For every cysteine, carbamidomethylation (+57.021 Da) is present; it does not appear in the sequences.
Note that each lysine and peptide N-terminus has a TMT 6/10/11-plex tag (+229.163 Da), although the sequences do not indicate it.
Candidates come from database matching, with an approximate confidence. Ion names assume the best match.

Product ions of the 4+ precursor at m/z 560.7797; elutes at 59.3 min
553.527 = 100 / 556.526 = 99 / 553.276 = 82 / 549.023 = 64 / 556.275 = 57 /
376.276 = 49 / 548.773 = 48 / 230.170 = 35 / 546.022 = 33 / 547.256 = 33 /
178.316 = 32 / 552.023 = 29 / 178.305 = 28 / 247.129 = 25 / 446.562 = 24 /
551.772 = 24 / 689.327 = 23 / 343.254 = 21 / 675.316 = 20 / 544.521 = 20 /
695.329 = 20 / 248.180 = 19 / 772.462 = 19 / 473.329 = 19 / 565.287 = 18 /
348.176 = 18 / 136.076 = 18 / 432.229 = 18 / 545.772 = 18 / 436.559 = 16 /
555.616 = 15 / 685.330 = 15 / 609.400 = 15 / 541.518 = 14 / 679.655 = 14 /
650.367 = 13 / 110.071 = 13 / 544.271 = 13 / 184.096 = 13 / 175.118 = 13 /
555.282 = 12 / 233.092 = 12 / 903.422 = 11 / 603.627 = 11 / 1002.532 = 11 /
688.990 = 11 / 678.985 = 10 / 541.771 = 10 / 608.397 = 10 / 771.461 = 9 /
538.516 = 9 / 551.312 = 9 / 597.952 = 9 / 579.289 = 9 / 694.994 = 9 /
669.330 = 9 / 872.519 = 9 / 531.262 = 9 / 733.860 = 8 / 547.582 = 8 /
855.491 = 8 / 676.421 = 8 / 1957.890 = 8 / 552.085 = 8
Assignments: none made
Interpretation: unknown
Measured neutral mass: 2239.090 Da

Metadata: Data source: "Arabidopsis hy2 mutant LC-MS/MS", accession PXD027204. The sample was sourced from Arabidopsis thaliana. Sample conditions: strain: Col-4; material: seedlings; genotype: wild type; medium: half-strength Murashige and Skoog, 1% sucrose, agar; fraction: 5. Enzymatic digestion was performed using trypsin. The mass spectrometer used was Orbitrap Fusion Lumos, with HCD as the fragmentation method.